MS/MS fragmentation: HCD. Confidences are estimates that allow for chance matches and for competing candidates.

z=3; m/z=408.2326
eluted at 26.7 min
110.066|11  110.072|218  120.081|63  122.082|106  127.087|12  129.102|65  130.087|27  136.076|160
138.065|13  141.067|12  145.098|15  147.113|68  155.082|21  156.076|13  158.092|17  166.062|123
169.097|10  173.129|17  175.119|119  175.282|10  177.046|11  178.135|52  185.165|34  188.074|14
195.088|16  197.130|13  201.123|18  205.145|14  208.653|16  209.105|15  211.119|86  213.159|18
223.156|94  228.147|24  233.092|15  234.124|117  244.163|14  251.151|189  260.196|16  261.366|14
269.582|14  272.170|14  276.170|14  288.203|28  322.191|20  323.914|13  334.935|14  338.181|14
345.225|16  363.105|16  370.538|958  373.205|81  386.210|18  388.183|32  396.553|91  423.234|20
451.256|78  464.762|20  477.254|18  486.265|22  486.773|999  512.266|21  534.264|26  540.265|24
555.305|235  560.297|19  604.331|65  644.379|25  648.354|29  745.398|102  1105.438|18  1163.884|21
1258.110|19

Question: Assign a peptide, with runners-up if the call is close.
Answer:
* LHARPPQFTR - 99%

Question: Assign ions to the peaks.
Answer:
m/z 175.119: y1 +R
m/z 276.170: y2 +T
m/z 423.234: y3 +F
m/z 648.354: y5 +PQ
m/z 745.398: y6 +P
m/z 373.205: y6 2+
m/z 451.256: y7 2+ +R
m/z 486.773: y8 2+ +A
m/z 555.305: y9 2+ +H
m/z 370.538: y9 3+
m/z 251.151: b2 +LH
m/z 322.191: b3 +A
m/z 158.092: y1-NH3
m/z 534.264: y4-NH3
m/z 223.156: a2
m/z 209.105: int HA
m/z 228.147: int AR
m/z 110.072: immonium H
m/z 120.081: immonium F